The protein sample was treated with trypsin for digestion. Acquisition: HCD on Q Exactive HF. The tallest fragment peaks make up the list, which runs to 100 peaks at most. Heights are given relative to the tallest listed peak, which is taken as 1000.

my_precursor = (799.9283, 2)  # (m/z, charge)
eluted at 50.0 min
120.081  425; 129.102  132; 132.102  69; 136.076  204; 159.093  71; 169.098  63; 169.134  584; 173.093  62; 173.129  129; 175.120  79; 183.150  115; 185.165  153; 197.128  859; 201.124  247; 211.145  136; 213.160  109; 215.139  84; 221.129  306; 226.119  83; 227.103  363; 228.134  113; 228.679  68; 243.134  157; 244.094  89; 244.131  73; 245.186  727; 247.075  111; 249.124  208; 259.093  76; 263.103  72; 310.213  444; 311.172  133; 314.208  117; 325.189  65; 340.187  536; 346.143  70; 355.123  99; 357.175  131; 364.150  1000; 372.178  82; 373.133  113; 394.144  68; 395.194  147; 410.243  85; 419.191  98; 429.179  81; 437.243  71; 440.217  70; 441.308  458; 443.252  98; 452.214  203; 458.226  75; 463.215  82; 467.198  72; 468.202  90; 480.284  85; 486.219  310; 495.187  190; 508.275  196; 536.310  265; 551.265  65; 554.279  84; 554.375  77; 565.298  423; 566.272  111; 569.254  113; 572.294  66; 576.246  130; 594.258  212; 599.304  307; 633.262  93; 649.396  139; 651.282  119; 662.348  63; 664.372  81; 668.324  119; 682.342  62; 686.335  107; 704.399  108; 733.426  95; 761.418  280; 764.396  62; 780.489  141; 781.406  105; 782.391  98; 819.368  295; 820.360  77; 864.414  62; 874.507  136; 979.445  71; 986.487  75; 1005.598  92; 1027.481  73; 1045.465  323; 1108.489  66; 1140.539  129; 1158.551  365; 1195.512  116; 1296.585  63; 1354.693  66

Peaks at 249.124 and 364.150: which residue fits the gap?
Gap: 115.026 | Match: aspartate (D) | Residue mass: 115.027

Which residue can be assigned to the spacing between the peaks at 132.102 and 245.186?
The gap is 113.084, which matches leucine or isoleucine (L/I), residue mass 113.084.

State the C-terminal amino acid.
Leucine or isoleucine (L/I).

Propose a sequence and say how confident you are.
  TFDMVGPAPELPVIL [99%]

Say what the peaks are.
120.081 imm F | 132.102 y1 | 221.129 a2 | 226.119 internal-GPA | 245.186 y2 | 249.124 b2 | 310.213 internal-LPV | 325.189 internal-VGPA | 340.187 internal-PEL | 346.143 b3-H2O | 364.150 b3 | 394.144 internal-FDM | 395.194 internal-PAPE | 437.243 internal-PELP | 441.308 y4 | 467.198 a4 | 495.187 b4 | 508.275 internal-PAPEL | 536.310 internal-PELPV | 576.246 b5-H2O | 594.258 b5 | 649.396 internal-PELPVI | 651.282 b6 | 780.489 y7 | 819.368 b8 | 1005.598 y10 | 1045.465 b10 | 1140.539 b11-H2O | 1158.551 b11

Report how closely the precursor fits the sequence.
theoretical_mz=799.9286; error=-0.3 ppm.

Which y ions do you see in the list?
y1, y2, y4, y7 and y10.

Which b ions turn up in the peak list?
b2, b3, b4, b5, b6, b8, b10 and b11.